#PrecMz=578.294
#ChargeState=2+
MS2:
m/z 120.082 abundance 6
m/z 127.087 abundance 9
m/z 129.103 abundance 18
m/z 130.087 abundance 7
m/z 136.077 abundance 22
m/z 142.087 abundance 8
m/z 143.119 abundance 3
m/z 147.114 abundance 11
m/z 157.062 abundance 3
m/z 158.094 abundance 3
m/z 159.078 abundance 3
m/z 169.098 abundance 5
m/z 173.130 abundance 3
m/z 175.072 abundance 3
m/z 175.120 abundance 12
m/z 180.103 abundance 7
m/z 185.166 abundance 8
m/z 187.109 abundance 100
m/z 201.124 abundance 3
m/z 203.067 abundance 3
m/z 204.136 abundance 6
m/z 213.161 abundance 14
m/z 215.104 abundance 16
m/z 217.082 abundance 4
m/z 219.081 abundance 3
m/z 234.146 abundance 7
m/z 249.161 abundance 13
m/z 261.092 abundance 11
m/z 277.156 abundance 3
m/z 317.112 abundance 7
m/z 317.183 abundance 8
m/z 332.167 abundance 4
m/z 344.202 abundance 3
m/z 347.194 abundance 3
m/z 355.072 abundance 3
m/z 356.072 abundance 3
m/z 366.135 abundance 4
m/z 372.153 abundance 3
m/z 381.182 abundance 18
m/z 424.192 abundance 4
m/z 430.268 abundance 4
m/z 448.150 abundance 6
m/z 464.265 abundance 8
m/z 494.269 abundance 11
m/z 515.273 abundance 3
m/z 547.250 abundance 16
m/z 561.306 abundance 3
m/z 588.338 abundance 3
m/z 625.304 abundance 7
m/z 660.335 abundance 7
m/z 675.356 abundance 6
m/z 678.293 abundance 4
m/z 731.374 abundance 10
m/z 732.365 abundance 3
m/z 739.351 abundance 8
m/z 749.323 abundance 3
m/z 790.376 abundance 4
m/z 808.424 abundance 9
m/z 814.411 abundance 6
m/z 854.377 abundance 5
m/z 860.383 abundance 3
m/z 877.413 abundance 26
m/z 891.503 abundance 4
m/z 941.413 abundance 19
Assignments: y1 +K 147.114; y3 +AE 347.194; y5 +LQ 588.338; y7 +GY 808.424; b2 +LS 201.124; y1-H2O 129.103; y1-NH3 130.087; a2 173.130; imm. Y 136.077
Candidate sequences:
1) LSM(+15.99)GYLQAEK: 0.90
Elemental formula: C50H82N12O17S; Theoretical neutral mass: 1154.5642 Da; Bonds covered: 5 of 9; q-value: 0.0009; Observed mass: 1154.573 Da; Order taken from the database: L1-S2, G4-Y5, L6-Q7, A8-E9

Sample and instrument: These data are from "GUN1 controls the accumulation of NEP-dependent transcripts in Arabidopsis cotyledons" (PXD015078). Sample organism: Arabidopsis thaliana. Experimental condition: strain: Col-0; genotype: wild type; material: seedlings (cotyledons); treatment: lincomycin; time: 6 days after sowing; extract: soluble protein fraction. The peptides result from digestion with trypsin. Data acquired on Q Exactive.